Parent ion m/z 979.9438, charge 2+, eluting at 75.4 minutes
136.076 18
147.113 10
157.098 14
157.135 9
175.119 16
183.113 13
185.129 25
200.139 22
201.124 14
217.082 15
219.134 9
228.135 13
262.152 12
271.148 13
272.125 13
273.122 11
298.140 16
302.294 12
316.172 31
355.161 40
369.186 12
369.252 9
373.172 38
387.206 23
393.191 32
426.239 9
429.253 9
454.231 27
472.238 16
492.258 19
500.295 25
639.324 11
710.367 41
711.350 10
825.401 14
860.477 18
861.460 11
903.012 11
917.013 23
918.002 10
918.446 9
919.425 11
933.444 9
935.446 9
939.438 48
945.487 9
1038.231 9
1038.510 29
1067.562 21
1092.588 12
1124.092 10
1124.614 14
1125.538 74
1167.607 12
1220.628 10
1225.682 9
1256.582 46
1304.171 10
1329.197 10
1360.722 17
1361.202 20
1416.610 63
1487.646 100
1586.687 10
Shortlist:
1. GVDTVAC(cam)MSVNDAFVMSR - confident
Mods: carbamidomethylation on C7 | Calculated mass: 1957.8696 Da | Mass error: +1.8 ppm | Bonds covered: 16 of 17 | Measured neutral mass: 1957.873 Da | Order not shown by the fragments: G1-V2
Ions assigned: 175.119: y(1), 262.152: y(2), 393.191: y(3), 492.258: y(4), 639.324: y(5), 710.367: y(6), 825.401: y(7), 939.438: y(8), 1038.510: y(9), 1125.538: y(10), 1256.582: y(11), 1416.610: y(12), 1487.646: y(13), 157.098: b(2), 272.125: b(3), 373.172: b(4), 472.238: b(5), 355.161: b(4)-H2O, 454.231: b(5)-H2O, 183.113: internal TV-H2O, 201.124: internal TV, 217.082: internal DT

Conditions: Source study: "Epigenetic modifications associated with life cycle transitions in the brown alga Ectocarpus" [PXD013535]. The sample derives from Ectocarpus siliculosus. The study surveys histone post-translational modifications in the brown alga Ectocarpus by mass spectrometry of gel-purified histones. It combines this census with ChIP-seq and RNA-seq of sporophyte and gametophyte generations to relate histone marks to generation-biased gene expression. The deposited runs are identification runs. Histones acid-extracted from isolated nuclei, TCA-precipitated, separated on 14% SDS-PAGE; bands excised and digested with trypsin/LysC (or chymotrypsin, ArgC, elastase); nanoLC-MS/MS on Q Exactive HF-X or TripleTOF 6600, Mascot search. The sample: strain: Ec32; material: histones from isolated nuclei; extract: acid-extracted histones, SDS-PAGE gel band, protease digest. Peptides were generated by digestion with trypsin. Instrument and fragmentation method: Q Exactive HF-X, HCD.